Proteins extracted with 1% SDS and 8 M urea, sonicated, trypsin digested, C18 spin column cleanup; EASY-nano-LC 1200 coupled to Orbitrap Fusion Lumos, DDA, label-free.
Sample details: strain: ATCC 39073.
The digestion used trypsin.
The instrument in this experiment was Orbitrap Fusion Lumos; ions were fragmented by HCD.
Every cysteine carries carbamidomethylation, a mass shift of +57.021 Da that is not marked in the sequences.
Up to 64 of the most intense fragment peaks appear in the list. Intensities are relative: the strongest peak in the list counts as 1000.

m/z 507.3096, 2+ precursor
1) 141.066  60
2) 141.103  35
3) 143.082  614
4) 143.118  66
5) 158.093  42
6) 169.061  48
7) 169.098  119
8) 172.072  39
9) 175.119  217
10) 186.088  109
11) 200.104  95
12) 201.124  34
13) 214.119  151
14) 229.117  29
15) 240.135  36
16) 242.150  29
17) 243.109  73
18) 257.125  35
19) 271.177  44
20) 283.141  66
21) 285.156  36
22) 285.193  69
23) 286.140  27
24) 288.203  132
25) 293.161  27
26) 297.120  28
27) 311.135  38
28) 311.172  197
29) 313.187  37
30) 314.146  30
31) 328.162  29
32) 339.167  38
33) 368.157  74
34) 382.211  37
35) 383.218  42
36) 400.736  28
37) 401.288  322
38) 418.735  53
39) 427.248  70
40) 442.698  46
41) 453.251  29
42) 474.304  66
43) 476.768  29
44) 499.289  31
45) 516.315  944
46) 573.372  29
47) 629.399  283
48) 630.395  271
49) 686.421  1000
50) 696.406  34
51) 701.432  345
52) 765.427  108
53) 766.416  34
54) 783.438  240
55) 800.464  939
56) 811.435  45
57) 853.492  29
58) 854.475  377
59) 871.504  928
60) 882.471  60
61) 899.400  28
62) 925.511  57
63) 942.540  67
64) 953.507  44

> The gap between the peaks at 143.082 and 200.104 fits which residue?
Subtraction gives 57.022, which matches the residue mass of glycine (G) (57.021).

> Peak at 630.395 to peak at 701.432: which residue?
Delta = 71.037; match: alanine (A) (residue mass 71.037).

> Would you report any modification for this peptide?
No, none.

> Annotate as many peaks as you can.
y(1) 175.12
y(4) 474.30
y(5) 573.37
y(6) 630.40
y(7) 701.43
b(2) 143.08
b(3) 200.10
b(4) 313.19
y(1)-17 158.09
a(4) 285.19

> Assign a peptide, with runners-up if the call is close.
AAGLAGVTVVR
P(correct): 0.99
Also possible: none found
Likely also present: AAANGIDIIR (2+, m/z 507.29): b(3) 214.12, y(2) 288.20, b(4) 328.16, y(3) 401.29, y(4) 516.32, y(5) 629.40, y(6) 686.42, y(7) 800.46, y(8) 871.50, y(9) 942.54